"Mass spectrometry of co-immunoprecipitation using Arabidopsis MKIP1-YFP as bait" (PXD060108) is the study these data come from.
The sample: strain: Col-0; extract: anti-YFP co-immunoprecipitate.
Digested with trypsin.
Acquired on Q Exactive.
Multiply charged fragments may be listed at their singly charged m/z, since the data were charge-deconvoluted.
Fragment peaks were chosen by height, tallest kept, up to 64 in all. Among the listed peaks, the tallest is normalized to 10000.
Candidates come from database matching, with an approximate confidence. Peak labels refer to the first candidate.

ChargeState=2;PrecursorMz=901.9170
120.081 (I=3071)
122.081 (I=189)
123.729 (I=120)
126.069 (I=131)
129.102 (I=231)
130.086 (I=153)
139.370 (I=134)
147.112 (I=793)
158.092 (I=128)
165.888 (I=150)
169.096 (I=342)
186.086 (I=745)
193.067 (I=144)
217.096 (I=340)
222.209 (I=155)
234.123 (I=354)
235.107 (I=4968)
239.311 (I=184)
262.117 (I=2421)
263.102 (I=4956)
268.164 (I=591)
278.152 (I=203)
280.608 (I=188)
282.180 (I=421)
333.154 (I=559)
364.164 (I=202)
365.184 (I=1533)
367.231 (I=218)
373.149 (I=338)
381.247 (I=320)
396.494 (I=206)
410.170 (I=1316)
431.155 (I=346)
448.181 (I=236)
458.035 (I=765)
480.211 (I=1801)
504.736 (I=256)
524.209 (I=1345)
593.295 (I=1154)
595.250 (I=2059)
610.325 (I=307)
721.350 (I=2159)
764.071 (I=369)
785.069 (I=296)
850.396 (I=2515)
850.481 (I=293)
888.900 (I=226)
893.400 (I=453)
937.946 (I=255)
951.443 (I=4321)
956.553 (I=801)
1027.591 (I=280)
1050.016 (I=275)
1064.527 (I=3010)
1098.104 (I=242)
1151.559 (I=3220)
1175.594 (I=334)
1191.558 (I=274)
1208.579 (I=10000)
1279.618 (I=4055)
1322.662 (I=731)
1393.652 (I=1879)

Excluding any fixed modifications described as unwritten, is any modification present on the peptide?
No modifications to list.

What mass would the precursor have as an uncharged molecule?
First m/z − 1.00728, then × 2: 1801.819 Da.

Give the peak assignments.
120.081 imm F, 129.102 y1-H2O, 130.086 y1-NH3, 147.112 y1, 158.092 internal-NA-CO, 186.086 internal-NA, 234.123 internal-FN-CO, 235.107 a2, 262.117 internal-FN, 263.102 b2, 278.152 y2, 333.154 internal-FNA, 365.184 y3, 410.170 b3, 480.211 y4, 524.209 b4, 593.295 y5, 595.250 b5, 721.350 y6, 850.396 y7, 893.400 p-NH3++, 951.443 y8, 1064.527 y9, 1151.559 y10, 1191.558 y11-NH3, 1208.579 y11, 1279.618 y12, 1393.652 y13

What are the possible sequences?
1. DFFNAGSLTEQLDSMK (prob. 0.99)

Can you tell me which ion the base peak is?
The peak at m/z 1208.579 is assigned to y11, which represents the last 11 residues (GSLTEQLDSMK), charge 1+.